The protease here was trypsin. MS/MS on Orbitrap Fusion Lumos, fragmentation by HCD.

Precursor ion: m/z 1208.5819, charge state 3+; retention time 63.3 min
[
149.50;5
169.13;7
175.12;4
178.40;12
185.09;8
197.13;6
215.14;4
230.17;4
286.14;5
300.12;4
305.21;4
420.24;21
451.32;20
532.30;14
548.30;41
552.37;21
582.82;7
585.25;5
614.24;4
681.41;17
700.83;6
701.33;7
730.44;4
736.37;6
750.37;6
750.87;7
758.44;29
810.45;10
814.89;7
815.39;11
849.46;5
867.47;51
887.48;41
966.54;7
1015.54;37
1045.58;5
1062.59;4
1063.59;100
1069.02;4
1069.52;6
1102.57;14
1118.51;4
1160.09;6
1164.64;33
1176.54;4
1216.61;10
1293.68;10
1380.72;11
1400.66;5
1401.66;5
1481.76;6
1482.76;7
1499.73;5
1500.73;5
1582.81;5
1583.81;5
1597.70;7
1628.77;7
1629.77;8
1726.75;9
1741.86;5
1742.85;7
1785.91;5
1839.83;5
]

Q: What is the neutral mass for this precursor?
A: It comes to 3622.724 Da, via (m/z − 1.00728) × 3.

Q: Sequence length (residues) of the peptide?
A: Its length is 27 residues.

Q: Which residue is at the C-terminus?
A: The residue is lysine (K).

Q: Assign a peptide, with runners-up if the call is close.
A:
- (tmtpro)-DQPLEQSNS(ph)DVEITTTTSETPVGEETK(tmtpro) (very strong)

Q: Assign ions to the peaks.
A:
y1 451.32
y2 552.37
y3 681.41
y4 810.45
y5 867.47
y6 966.54
y7 1063.59
y7++ 532.30
y8 1164.64
y8++ 582.82
y9 1293.68
y10 1380.72
y11 1481.76
y12 1582.81
b1 420.24
b2 548.30
b4 758.44
b5 887.48
b6 1015.54
b7 1102.57
b8 1216.61
b11 1597.70
b12 1726.75
b13 1839.83
y5-H2O 849.46
y7-H2O 1045.58
b10-H3PO4 1400.66
b11-H3PO4 1499.73
b12-H3PO4 1628.77
b13-H3PO4 1741.86
a4 730.44
int PV-CO 169.13
int PV 197.13
int IT 215.14
int VGE 286.14
whole tag 305.21
b10-H3PO4 isotope 1401.66
y11 isotope 1482.76
b11-H3PO4 isotope 1500.73
y12 isotope 1583.81
b12-H3PO4 isotope 1629.77
b13-H3PO4 isotope 1742.85

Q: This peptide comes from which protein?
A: Histone-lysine N-methyltransferase SETD5 (SETD5, Q9C0A6), residues 533 to 559.

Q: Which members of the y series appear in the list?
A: y1, y2, y3, y4, y5, y6, y7, y8, y9, y10, y11 and y12.